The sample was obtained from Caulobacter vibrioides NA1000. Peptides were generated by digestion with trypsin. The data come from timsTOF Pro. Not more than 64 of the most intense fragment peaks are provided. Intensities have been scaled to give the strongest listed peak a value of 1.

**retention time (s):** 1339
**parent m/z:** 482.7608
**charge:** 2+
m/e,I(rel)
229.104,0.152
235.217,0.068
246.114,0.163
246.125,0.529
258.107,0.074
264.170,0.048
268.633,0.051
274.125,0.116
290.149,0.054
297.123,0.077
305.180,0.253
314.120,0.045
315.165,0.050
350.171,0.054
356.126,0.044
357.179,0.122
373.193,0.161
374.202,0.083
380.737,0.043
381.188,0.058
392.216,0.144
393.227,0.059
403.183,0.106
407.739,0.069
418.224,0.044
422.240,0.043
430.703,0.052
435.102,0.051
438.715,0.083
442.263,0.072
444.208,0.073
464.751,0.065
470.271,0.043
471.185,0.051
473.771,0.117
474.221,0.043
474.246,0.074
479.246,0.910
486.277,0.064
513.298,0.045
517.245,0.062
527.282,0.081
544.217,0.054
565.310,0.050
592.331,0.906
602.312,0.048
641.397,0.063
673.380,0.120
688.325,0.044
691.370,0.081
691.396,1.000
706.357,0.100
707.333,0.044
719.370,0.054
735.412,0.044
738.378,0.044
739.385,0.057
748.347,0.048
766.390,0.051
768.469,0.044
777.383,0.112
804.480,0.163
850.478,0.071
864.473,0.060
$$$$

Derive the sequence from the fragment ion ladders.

The neutral mass of the precursor (m/z 482.7608, 2+) is 963.507 Da.

y series (read from the C-terminus; start 19.018, water plus a proton):
y? 305.180: +286.162 = a stretch that the mass alone does not identify
y? 392.216: +87.036 = S
y? 479.246: +87.030 = S
y? 592.331: +113.085 = L/I
y? 691.396: +99.065 = V
y? 804.480: +113.084 = L/I
Last y -> MH+ (whole peptide): 160.03 = C(+57.02)

From a start of one proton (1.007), the b ions read from the N-terminal end:
b2 274.125: +273.118 = tentatively C(+57.02) + L/I, or S + W, order unknown
b3 373.193: +99.068 = V
b4 486.277: +113.084 = L/I

So far the sequence reads C[+57.0215]LVLSS[gap 286.162], with masses in place of the unread parts. I and L are not distinguished.

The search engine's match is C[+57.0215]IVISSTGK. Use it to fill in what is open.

TGK accounts for the 286.162 gap (calc. 286.164).
Whole peptide: calculated 963.506 Da, measured 963.507.

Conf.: almost certain
Assigned peaks:
y3 305.180
y4 392.216
y5 479.246
y6 592.331
y7 691.396
y8 804.480
b2 274.125
b3 373.193
b4 486.277
y4-18 374.202
y7-18 673.380
a2 246.125
precursor-17^2 474.246